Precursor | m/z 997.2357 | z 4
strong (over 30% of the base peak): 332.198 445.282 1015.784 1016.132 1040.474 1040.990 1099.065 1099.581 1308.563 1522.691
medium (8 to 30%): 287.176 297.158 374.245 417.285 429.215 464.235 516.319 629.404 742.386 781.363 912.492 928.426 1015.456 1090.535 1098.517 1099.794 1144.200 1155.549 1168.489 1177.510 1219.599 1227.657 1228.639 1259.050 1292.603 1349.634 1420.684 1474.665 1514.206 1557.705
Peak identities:
b3 332.20
int IFL 374.25
a4 417.29
int PPYA 429.22
b4 445.28
y4 464.24
b6 629.40
y7 781.36
y8 928.43
y27^3+ 1015.46
y27^3+ 13C 1015.78
y19^2+ 1040.47
y10 1098.52
y11 1155.55
y21-18^2+ 1168.49
y21^2+ 1177.51
y22^2+ 1259.05
y12 1292.60
y23^2+ 1308.56
y13 1349.63
y14 1420.68
y27^2+ 1522.69
y15 1557.71
What it could be:
* AIFLLAANKPPYAVYC(cam)NPFYDHAGHGAVFTTDDTTK (prob. 0.90)
Mods: carbamidomethylation on C16
Chemical formula: C184H265N45O53S
Calculated mass: 3984.9145 Da
Error: -0.2 ppm
Explained intensity: 58%
Cleavages seen: 17 of 35
Organism: Gibberella zeae
Neutral mass: 3984.914 Da
Residues the ladder does not order: A1-F3, L5-A6, A7-K9, P10-A13, C16-N17, P18-D21, A27-V28, T30-D32, D33-K36

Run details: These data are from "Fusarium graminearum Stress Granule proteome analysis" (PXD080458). The sample originates from Fusarium graminearum. The sample: extract: stress granule-enriched fraction. Proteolysis: trypsin. The experiment used Q Exactive as its mass spectrometer.